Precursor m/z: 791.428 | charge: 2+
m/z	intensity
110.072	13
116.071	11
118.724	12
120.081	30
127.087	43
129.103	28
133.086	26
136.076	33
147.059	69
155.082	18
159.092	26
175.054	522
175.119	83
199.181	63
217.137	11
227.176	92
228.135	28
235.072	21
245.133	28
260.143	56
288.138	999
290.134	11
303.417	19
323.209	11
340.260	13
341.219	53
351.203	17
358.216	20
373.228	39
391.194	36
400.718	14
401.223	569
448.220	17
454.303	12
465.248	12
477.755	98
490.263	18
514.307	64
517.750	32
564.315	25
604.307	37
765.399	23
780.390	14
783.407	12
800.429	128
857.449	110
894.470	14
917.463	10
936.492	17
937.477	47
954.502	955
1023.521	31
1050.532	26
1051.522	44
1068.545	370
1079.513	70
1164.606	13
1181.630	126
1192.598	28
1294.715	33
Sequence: [Carbamyl]-MILLNPGPVNVSER (90%)
Monoisotopic mass: 1580.8345 Da | Cleavages seen: 11 of 13 | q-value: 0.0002 | From protein: 2-aminoethylphosphonate--pyruvate transaminase (phnW, A0A0S4KSK7) | Residues: 1-14 | Species: Candidatus Nitrospira | Measured neutral mass: 1580.841 Da
Ion assignments: 288.14 b2, 954.50 y9, 401.22 b3, 175.05 b1, 1068.55 y10, 800.43 y7, 1181.63 y11, 857.45 y8, 477.76 y9^2+, 227.18 int(IL), 175.12 y1, 147.06 a1, 514.31 b4, 199.18 int(IL-CO), 260.14 a2, 341.22 int(LLN), 937.48 y9-NH3, 1051.52 y10-NH3, 127.09 int(PG-CO), 373.23 a3, 604.31 y5, 391.19 y3, 1294.72 y12, 228.14 int(LN), 1050.53 y10-H2O, 564.32 int(PGPVNV), 765.40 b7-NH3, 490.26 y4, 155.08 int(PG), 351.20 int(PGPV), 936.49 y9-H2O, 400.72 y7^2+, 1164.61 y11-NH3, 340.26 int(ILL), 465.25 int(PGPVN), 454.30 int(ILLN), 783.41 y7-NH3

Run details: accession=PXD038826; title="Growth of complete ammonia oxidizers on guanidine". The sample originates from Candidatus Nitrospira inopinata. Proteins were proteolysed with trypsin. Mass spectrometer Q Exactive HF, fragmentation HCD.